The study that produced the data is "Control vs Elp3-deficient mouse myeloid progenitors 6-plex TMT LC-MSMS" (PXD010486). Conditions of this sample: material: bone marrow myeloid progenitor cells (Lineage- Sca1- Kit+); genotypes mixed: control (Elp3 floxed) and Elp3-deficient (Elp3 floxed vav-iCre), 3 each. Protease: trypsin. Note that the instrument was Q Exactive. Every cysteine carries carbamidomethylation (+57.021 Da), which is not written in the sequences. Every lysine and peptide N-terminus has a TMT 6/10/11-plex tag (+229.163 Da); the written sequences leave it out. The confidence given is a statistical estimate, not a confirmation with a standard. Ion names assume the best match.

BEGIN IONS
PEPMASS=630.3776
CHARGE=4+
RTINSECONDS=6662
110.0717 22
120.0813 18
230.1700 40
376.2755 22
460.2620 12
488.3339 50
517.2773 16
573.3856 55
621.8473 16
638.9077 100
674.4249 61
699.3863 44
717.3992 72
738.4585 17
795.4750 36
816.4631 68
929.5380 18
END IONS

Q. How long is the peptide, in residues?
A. The peptide has 17 residues.

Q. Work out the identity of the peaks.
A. [(376.2755, "y1 +K"), (488.3339, "y4 2+ +IKE"), (573.3856, "y6 2+ +AV"), (638.9077, "y7 2+ +M"), (674.4249, "y8 2+ +A"), (738.4585, "y9 2+ +Q"), (795.4750, "y10 2+ +N"), (460.2620, "b2 +TE"), (517.2773, "b3 +G"), (717.3992, "b5 +LS"), (816.4631, "b6 +V"), (929.5380, "b7 +L"), (699.3863, "b5-H2O"), (230.1700, "tag ion")]

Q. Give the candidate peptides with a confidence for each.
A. TEGLSVLNQAMAVIKEK
Assignment confidence: high, 99%

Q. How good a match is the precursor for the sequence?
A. Against the calculated m/z of 630.3775, the error is +0.2 ppm.